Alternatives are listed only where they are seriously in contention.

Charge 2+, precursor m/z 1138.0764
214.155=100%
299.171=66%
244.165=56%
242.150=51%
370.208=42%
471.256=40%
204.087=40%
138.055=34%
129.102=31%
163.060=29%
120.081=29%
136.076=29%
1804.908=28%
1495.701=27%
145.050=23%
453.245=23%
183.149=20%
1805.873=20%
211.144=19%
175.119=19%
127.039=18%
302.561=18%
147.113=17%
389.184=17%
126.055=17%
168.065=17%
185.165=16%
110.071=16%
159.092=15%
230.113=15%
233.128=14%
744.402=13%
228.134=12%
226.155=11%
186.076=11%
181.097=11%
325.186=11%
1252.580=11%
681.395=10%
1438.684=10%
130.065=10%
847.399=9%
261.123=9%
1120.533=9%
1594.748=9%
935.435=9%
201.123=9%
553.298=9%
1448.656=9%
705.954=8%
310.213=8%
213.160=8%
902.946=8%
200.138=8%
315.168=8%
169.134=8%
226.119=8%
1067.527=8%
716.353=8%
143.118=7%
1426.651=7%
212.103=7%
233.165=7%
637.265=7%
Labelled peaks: {"y1-H2O": 129.102, "Imm-Y": 136.076, "y1": 147.113, "internal PI-CO": 183.149, "internal IV-CO": 185.165, "internal NL-CO": 200.138, "internal PI": 211.144, "internal GAT-H2O": 212.103, "internal IV": 213.160, "a2": 214.155, "y2-H2O": 226.155, "internal NL": 228.134, "internal GAT": 230.113, "b2": 242.150, "y2": 244.165, "b3": 299.171, "internal PIV": 310.213, "b4": 370.208, "b5-H2O": 453.245, "b5": 471.256, "internal PIVGGE": 553.298, "b7": 681.395, "y6": 744.402, "y16^2": 902.946, "y12": 1438.684, "y13": 1495.701, "y14": 1594.748, "y16": 1804.908}
Peptide call: [Carbamidomethyl]-AIGATPIVGGEYMVDC[Carbamidomethyl]NLIPK
Certainty: 75%
Other possibilities: anything else (25%)

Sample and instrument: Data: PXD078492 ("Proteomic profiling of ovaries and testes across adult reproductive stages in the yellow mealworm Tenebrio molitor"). Origin (species): Tenebrio molitor. Experimental condition: material: ovary; time: 1 days post-eclosion. For digestion, trypsin was used. Instrument: Q Exactive HF, HCD.